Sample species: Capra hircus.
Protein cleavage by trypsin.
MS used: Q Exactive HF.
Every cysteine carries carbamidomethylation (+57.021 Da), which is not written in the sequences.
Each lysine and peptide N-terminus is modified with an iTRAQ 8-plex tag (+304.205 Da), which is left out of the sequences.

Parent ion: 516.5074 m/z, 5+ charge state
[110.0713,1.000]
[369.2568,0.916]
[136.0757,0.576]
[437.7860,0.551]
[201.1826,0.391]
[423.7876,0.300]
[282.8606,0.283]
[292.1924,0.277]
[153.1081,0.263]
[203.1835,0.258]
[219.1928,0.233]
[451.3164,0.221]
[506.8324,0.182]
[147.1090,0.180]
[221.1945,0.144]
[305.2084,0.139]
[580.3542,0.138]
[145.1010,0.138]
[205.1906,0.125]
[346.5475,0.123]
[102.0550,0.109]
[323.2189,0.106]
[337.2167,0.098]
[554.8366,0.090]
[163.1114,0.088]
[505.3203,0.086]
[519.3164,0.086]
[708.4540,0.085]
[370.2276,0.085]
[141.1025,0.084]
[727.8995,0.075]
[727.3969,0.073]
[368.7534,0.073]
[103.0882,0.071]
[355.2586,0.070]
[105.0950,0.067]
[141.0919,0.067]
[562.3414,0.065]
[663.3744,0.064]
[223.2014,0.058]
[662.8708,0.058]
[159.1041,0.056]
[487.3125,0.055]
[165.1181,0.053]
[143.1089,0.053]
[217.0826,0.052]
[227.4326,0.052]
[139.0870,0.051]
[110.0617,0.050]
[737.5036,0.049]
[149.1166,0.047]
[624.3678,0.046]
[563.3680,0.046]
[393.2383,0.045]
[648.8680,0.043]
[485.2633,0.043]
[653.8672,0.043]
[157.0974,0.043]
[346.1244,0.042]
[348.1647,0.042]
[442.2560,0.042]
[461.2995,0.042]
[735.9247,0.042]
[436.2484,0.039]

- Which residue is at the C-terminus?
  Lysine, written K.

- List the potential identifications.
  #1 KHYASEEIKEK [99%]

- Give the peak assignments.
  451.3164 is y1, 580.3542 is y2, 506.8324 is y3 2+, 563.3680 is y4 2+, 735.9247 is y7 2+, 737.5036 is b1, 369.2568 is b1 2+, 437.7860 is b2 2+, 292.1924 is b2 3+, 519.3164 is b3 2+, 346.5475 is b3 3+, 554.8366 is b4 2+, 370.2276 is b4 3+, 662.8708 is b6 2+, 442.2560 is b6 3+, 727.3969 is b7 2+, 485.2633 is b7 3+, 562.3414 is y2-H2O, 653.8672 is b6-H2O 2+, 346.1244 is internal SEE, 102.0550 is E immonium, 110.0713 is H immonium, 136.0757 is Y immonium, 305.2084 is tag ion, 663.3744 is b6 2+ 13C, 727.8995 is b7 2+ 13C

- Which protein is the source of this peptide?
  Spectrin beta chain (SPTBN1, A0A8C2XT25), residues 2017 to 2027.